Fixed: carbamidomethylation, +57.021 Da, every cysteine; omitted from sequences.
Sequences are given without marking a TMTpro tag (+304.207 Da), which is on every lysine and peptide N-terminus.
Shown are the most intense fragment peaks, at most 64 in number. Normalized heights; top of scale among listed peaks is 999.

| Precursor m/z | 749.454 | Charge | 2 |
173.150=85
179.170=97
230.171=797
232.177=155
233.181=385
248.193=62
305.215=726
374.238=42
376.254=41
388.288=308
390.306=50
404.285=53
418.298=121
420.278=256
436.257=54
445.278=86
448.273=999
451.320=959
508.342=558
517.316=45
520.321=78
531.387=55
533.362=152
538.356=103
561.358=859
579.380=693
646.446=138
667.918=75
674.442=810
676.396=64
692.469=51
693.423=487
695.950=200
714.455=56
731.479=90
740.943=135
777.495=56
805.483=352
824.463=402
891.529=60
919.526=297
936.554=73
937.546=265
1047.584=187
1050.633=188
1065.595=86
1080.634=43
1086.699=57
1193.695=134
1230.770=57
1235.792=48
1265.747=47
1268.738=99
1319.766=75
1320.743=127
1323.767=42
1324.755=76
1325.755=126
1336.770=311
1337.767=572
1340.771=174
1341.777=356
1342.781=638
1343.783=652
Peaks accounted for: y1 (451.320), y2 (579.380), y3 (693.423), y4 (824.463), y5 (937.546), y6 (1050.633), b1 (448.273), b2 (561.358), b3 (674.442), b4 (805.483), b5 (919.526), b6 (1047.584), y3-17 (676.396), a1 (420.278), a2 (533.362), a3 (646.446), a5 (891.529), precursor-17(2+) (740.943), whole tag (305.215)
Possible sequences: {"E[+14.0157]LLMNQK": "fairly confident, 90%"}
PTMs: methylation on E1
Elemental formula: C54[13C]14H118N12[15N]4O18S
Monoisotopic mass: 1496.8882 Da
Intensity explained: 52%
Bonds covered: 6 of 6
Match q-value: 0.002
From protein: Protein FAM107B (FAM107B, Q9H098)
Protein positions: 36-42
Taxon: Homo sapiens
Neutral mass: 1496.893 Da
Order not fixed by the main ion series: none

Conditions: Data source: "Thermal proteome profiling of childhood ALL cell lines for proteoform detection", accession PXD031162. Sample organism: Homo sapiens. Digestion was done with trypsin. MS2 spectra: HCD, acquired on Q Exactive HF.